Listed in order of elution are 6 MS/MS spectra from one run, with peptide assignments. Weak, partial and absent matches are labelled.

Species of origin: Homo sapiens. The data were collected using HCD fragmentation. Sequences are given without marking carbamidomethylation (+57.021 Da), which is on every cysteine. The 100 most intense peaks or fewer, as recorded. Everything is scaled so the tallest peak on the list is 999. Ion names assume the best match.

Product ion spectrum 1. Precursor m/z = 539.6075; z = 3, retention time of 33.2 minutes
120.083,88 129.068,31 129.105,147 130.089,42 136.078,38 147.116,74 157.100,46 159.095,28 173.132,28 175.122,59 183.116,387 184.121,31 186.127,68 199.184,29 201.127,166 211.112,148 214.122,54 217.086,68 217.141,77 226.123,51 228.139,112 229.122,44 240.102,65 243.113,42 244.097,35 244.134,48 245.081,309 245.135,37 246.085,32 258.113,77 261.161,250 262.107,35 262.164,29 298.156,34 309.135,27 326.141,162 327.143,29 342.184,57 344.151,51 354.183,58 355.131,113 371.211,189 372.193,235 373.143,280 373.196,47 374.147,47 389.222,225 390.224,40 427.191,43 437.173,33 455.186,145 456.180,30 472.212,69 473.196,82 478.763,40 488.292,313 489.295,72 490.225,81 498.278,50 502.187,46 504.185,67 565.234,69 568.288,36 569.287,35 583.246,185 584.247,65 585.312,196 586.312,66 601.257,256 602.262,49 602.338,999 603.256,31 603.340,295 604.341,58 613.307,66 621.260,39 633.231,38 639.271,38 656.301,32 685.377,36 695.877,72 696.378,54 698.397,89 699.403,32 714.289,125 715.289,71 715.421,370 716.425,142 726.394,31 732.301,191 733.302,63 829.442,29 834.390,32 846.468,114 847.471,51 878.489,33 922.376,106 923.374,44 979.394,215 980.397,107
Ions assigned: 147.116 y1; 261.161 y2; 389.222 y3; 488.292 y4; 602.338 y5; 715.421 y6; 846.468 y7; 129.105 y1-H2O; 130.089 y1-NH3; 244.134 y2-NH3; 371.211 y3-H2O; 372.193 y3-NH3; 585.312 y5-NH3; 698.397 y6-NH3; 829.442 y7-NH3; 262.164 y2 13C; 373.196 y3-NH3 13C; 390.224 y3 13C; 489.295 y4 13C; 586.312 y5-NH3 13C; 603.340 y5 13C; 604.341 y5 13C2; 699.403 y6-NH3 13C; 716.425 y6 13C; 847.471 y7 13C
ID: (+42.01)-KEVDEQMLNVQNK, 0.80; alternatively K(+42.01)EVDEQMLNVQNK, 0.10

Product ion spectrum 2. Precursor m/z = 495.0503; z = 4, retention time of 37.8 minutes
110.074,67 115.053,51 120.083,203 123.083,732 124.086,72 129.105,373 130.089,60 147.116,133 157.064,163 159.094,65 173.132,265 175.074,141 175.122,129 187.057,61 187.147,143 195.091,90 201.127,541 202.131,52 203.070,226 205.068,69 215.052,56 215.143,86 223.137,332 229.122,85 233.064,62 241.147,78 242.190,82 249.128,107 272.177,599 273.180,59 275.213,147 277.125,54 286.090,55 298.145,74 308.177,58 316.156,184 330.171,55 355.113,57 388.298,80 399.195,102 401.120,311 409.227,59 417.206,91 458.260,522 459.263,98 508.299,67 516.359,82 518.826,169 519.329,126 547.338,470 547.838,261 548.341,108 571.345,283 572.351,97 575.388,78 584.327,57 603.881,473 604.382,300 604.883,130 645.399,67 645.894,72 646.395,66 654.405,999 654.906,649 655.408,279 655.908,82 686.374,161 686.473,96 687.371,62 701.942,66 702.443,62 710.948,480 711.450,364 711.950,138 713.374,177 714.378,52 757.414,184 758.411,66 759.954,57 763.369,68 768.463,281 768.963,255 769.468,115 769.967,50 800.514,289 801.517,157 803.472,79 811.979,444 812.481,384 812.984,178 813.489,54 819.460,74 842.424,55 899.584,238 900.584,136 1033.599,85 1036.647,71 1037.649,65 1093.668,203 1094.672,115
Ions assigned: 147.116 y1; 275.213 y2; 388.298 y3; 516.359 y4; 686.473 y6; 800.514 y7; 899.584 y8; 1036.647 y9; 518.826 y9 2+; 1093.668 y10; 547.338 y10 2+; 603.881 y11 2+; 654.405 y12 2+; 710.948 y13 2+; 768.463 y14 2+; 811.979 y15 2+; 242.190 b2; 129.105 y1-H2O; 130.089 y1-NH3; 645.399 y12-H2O 2+; 645.894 y12-NH3 2+; 701.942 y13-H2O 2+; 759.954 y14-NH3 2+; 803.472 y15-NH3 2+; 298.145 internal ISD-H2O; 308.177 internal LGH; 316.156 internal ISD; 330.171 internal DLT; 409.227 internal TLGH; 417.206 internal SDLT; 110.074 imm(H); 519.329 y9 2+ 13C; 547.838 y10 2+ 13C; 548.341 y10 2+ 13C2; 604.382 y11 2+ 13C; 604.883 y11 2+ 13C2; 646.395 y12-NH3 2+ 13C; 654.906 y12 2+ 13C; 655.408 y12 2+ 13C2; 655.908 y12 2+ 13C3; 702.443 y13-H2O 2+ 13C; 711.450 y13 2+ 13C; 711.950 y13 2+ 13C2; 768.963 y14 2+ 13C; 769.468 y14 2+ 13C2; 769.967 y14 2+ 13C3; 801.517 y7 13C; 812.481 y15 2+ 13C; 812.984 y15 2+ 13C2; 813.489 y15 2+ 13C3; 900.584 y8 13C; 1037.649 y9 13C; 1094.672 y10 13C
ID: IKISDLTLGHVNGLQLKK, 0.99

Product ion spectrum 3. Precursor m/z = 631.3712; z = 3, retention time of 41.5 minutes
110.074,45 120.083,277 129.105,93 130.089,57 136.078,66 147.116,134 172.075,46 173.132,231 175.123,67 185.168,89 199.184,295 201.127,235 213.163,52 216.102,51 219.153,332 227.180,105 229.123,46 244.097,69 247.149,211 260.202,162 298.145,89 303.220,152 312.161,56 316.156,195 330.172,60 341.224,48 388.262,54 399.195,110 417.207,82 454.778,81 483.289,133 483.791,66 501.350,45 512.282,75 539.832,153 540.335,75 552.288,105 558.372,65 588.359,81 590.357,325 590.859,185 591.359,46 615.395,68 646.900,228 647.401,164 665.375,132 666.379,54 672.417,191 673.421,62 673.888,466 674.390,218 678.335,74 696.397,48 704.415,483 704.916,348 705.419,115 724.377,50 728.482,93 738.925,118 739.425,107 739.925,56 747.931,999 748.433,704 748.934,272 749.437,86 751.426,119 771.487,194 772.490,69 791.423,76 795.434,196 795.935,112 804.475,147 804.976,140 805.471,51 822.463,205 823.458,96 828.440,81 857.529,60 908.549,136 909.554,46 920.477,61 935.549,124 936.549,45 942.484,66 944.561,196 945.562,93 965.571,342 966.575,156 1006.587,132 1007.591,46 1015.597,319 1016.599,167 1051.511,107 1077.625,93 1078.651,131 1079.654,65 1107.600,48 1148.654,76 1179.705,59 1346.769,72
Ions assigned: 147.116 y1; 260.202 y2; 388.262 y3; 501.350 y4; 558.372 y5; 672.417 y6; 771.487 y7; 908.549 y8; 454.778 y8 2+; 965.571 y9; 483.289 y9 2+; 1078.651 y10; 539.832 y10 2+; 1179.705 y11; 590.357 y11 2+; 646.900 y12 2+; 704.415 y13 2+; 747.931 y14 2+; 804.475 y15 2+; 696.397 b13 2+; 130.089 y1-NH3; 738.925 y14-H2O 2+; 129.105 a1; 298.145 internal ISD-H2O; 312.161 internal DLT-H2O; 316.156 internal ISD; 330.172 internal DLT; 417.207 internal SDLT; 110.074 imm(H); 483.791 y9 2+ 13C; 540.335 y10 2+ 13C; 590.859 y11 2+ 13C; 591.359 y11 2+ 13C2; 647.401 y12 2+ 13C; 673.421 y6 13C; 704.916 y13 2+ 13C; 705.419 y13 2+ 13C2; 739.425 y14-H2O 2+ 13C; 739.925 y14-H2O 2+ 13C2; 748.433 y14 2+ 13C; 748.934 y14 2+ 13C2; 749.437 y14 2+ 13C3; 772.490 y7 13C; 804.976 y15 2+ 13C; 805.471 y15 2+ 13C2; 909.554 y8 13C; 966.575 y9 13C; 1079.654 y10 13C
ID: (+43.01)-IKISDLTLGHVNGLQLK, 0.90; alternatively IK(+43.01)ISDLTLGHVNGLQLK, 0.10

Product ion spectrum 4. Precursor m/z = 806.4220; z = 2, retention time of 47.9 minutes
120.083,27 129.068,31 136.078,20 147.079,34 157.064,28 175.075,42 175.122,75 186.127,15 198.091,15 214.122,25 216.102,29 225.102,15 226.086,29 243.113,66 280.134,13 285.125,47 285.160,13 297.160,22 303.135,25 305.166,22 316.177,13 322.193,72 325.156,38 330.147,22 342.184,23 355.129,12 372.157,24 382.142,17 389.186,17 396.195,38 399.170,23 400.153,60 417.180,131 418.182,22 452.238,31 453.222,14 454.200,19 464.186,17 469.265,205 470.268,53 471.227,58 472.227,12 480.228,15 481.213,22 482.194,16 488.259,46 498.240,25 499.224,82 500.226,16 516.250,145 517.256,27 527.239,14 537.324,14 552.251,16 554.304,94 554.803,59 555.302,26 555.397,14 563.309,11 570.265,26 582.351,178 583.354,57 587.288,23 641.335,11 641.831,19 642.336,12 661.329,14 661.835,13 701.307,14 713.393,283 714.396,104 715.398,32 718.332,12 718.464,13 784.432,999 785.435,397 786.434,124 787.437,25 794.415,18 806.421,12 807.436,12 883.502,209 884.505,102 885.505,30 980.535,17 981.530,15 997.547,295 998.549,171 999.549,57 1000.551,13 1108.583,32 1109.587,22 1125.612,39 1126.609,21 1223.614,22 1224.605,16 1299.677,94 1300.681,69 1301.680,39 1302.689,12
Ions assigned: 175.122 y1; 322.193 y2; 469.265 y3; 582.351 y4; 713.393 y5; 784.432 y6; 883.502 y7; 997.547 y8; 1125.612 y9; 563.309 y9 2+; 1299.677 y11; 305.166 y2-NH3; 452.238 y3-NH3; 1108.583 y9-NH3; 641.335 y11-H2O 2+; 641.831 y11-NH3 2+; 147.079 internal SS-CO; 157.064 internal SS-H2O; 175.075 internal SS; 186.127 internal NV-CO; 198.091 internal SQ-H2O; 214.122 internal NV; 216.102 internal SQ; 243.113 internal QN; 285.125 internal SSQ-H2O; 285.160 internal NVA; 303.135 internal SSQ; 316.177 internal AMI; 330.147 internal SQN; 342.184 internal QNV; 417.180 internal SSQN; 120.083 imm(F); 418.182 internal SSQN 13C; 470.268 y3 13C; 583.354 y4 13C; 642.336 y11-NH3 2+ 13C; 714.396 y5 13C; 715.398 y5 13C2; 785.435 y6 13C; 786.434 y6 13C2; 787.437 y6 13C3; 884.505 y7 13C; 885.505 y7 13C2; 998.549 y8 13C; 999.549 y8 13C2; 1000.551 y8 13C3; 1109.587 y9-NH3 13C; 1126.609 y9 13C; 1300.681 y11 13C; 1301.680 y11 13C2; 1302.689 y11 13C3
ID: (+43.01)-IRSSQNVAMIFFR, 0.99

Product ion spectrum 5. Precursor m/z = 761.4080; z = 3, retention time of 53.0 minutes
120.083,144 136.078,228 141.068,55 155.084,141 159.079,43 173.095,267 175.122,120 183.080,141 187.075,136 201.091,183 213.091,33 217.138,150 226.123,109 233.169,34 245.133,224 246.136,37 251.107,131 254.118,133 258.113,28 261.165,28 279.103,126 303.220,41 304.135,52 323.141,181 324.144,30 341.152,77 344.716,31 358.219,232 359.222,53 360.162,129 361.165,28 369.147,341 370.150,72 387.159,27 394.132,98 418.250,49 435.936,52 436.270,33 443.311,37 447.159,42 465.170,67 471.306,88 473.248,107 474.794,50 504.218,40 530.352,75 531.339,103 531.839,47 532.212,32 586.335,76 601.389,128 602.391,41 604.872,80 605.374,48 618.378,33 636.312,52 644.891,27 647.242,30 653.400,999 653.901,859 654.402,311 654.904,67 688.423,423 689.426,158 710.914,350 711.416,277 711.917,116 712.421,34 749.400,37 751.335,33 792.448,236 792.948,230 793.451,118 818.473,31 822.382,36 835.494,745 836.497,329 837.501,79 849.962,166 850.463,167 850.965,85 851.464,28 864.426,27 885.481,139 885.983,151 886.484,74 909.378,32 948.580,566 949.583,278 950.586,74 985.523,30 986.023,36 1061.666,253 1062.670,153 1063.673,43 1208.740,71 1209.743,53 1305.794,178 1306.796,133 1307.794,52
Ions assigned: 175.122 y1; 303.220 y2; 530.352 y4; 601.389 y5; 688.423 y6; 344.716 y6 2+; 835.494 y7; 418.250 y7 2+; 948.580 y8; 474.794 y8 2+; 1061.666 y9; 531.339 y9 2+; 1208.740 y10; 604.872 y10 2+; 1305.794 y11; 653.400 y11 2+; 710.914 y12 2+; 792.448 y13 2+; 849.962 y14 2+; 885.481 y15 2+; 985.523 y17 2+; 818.473 y7-NH3; 644.891 y11-NH3 2+; 141.068 internal SA-H2O; 159.079 internal SA; 173.095 internal EA-CO; 183.080 internal EA-H2O; 187.075 internal AD; 201.091 internal EA; 213.091 internal DP; 217.138 internal PF-CO; 233.169 internal FL-CO; 245.133 internal PF; 251.107 internal DY-CO; 258.113 internal AAD; 261.165 internal FL; 279.103 internal DY; 358.219 internal PFL; 360.162 internal DPF; 387.159 internal EAAD; 394.132 internal DYD; 465.170 internal ADYD; 471.306 internal PFLL; 473.248 internal DPFL; 618.378 internal PFLLF; 120.083 imm(F); 136.078 imm(Y); 246.136 internal PF 13C; 359.222 internal PFL 13C; 361.165 internal DPF 13C; 531.839 y9 2+ 13C; 602.391 y5 13C; 605.374 y10 2+ 13C; 653.901 y11 2+ 13C; 654.402 y11 2+ 13C2; 654.904 y11 2+ 13C3; 689.426 y6 13C; 711.416 y12 2+ 13C; 711.917 y12 2+ 13C2; 712.421 y12 2+ 13C3; 792.948 y13 2+ 13C; 793.451 y13 2+ 13C2; 836.497 y7 13C; 837.501 y7 13C2; 850.463 y14 2+ 13C; 850.965 y14 2+ 13C2; 851.464 y14 2+ 13C3; 885.983 y15 2+ 13C; 886.484 y15 2+ 13C2; 949.583 y8 13C; 950.586 y8 13C2; 986.023 y17 2+ 13C; 1062.670 y9 13C; 1063.673 y9 13C2; 1209.743 y10 13C; 1306.796 y11 13C; 1307.794 y11 13C2
ID: (+43.01)-LREAADYDPFLLFSANLKR, 0.99

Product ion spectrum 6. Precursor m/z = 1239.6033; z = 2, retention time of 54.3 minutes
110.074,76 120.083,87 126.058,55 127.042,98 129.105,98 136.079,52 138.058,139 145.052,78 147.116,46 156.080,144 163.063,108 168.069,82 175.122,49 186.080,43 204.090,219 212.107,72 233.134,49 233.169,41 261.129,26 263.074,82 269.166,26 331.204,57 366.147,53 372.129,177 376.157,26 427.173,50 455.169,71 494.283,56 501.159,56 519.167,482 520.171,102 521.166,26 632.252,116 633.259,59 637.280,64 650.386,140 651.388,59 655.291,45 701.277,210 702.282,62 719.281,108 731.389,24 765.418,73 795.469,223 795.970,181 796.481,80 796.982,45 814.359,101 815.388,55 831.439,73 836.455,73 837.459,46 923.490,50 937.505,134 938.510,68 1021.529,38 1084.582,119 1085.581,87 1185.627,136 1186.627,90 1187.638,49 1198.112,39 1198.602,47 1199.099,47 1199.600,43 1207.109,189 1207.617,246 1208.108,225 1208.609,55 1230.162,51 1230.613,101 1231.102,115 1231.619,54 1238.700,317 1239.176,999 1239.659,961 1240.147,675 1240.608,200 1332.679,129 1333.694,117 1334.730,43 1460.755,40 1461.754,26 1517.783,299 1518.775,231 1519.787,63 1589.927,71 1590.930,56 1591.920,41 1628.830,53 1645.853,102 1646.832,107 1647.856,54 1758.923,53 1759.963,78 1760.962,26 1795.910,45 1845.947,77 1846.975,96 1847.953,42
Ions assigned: 156.080 y1; 269.166 y2; 494.283 y4; 650.386 y5; 765.418 y6; 836.455 y7; 937.505 y8; 1084.582 y9; 1185.627 y10; 1460.755 y12; 1517.783 y13; 1758.923 y15; 1845.947 y16; 923.490 y16 2+; 815.388 b7-H2O; 1230.613 parent-H2O 2+; 110.074 imm(H); 120.083 imm(F); 651.388 y5 13C; 837.459 y7 13C; 938.510 y8 13C; 1085.581 y9 13C; 1186.627 y10 13C; 1187.638 y10 13C2; 1461.754 y12 13C; 1518.775 y13 13C; 1519.787 y13 13C2
ID: CLDMLSLQGQFTFTADRPQLH, 0.90